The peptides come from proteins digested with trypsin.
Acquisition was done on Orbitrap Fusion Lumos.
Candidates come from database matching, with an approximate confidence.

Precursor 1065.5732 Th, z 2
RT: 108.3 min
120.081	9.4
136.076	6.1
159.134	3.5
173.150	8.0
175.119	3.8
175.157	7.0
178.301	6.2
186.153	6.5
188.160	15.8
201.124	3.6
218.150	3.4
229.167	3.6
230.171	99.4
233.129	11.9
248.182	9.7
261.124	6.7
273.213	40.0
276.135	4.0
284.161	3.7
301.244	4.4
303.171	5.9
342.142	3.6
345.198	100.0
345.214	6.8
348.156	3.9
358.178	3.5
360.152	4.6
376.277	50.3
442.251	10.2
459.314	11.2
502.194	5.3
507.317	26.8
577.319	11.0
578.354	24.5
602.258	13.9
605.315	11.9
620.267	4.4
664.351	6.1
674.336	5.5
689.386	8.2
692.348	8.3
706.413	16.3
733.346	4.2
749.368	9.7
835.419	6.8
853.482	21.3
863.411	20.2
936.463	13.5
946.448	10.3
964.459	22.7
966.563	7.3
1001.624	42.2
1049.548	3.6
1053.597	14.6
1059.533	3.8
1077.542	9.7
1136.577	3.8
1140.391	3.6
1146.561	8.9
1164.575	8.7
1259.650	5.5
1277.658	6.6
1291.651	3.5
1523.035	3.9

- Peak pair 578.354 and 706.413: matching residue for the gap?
  Spacing 128.059 -> glutamine (Q), residue mass 128.059.

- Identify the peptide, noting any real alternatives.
  (tmt)-DPYSGNTISLFQAMK(tmt)
Estimated confidence: very high

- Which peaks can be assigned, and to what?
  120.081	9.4 immonium F
136.076	6.1 immonium Y
159.134	3.5 n/a
173.150	8.0 n/a
175.119	3.8 n/a
175.157	7.0 n/a
178.301	6.2 n/a
186.153	6.5 n/a
188.160	15.8 n/a
201.124	3.6 internal IS
218.150	3.4 n/a
229.167	3.6 n/a
230.171	99.4 tag ion
233.129	11.9 internal PY-CO
248.182	9.7 n/a
261.124	6.7 internal PY
273.213	40.0 n/a
276.135	4.0 internal FQ
284.161	3.7 n/a
301.244	4.4 n/a
303.171	5.9 n/a
342.142	3.6 n/a
345.198	100.0 b1
345.214	6.8 n/a
348.156	3.9 internal PYS
358.178	3.5 n/a
360.152	4.6 internal SGNT
376.277	50.3 y1
442.251	10.2 b2
459.314	11.2 n/a
502.194	5.3 n/a
507.317	26.8 y2
577.319	11.0 a3
578.354	24.5 y3
602.258	13.9 n/a
605.315	11.9 b3
620.267	4.4 internal PYSGNT
664.351	6.1 a4
674.336	5.5 b4-H2O
689.386	8.2 y4-NH3
692.348	8.3 b4
706.413	16.3 y4
733.346	4.2 n/a
749.368	9.7 b5
835.419	6.8 a6
853.482	21.3 y5
863.411	20.2 b6
936.463	13.5 a7
946.448	10.3 b7-H2O
964.459	22.7 b7
966.563	7.3 y6
1001.624	42.2 n/a
1049.548	3.6 a8
1053.597	14.6 y7
1059.533	3.8 b8-H2O
1077.542	9.7 b8
1136.577	3.8 a9
1140.391	3.6 n/a
1146.561	8.9 b9-H2O
1164.575	8.7 b9
1259.650	5.5 b10-H2O
1277.658	6.6 b10
1291.651	3.5 n/a
1523.035	3.9 n/a

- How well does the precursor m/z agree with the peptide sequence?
  By calculation the m/z is 1065.5689, which means an error of +4.0 ppm.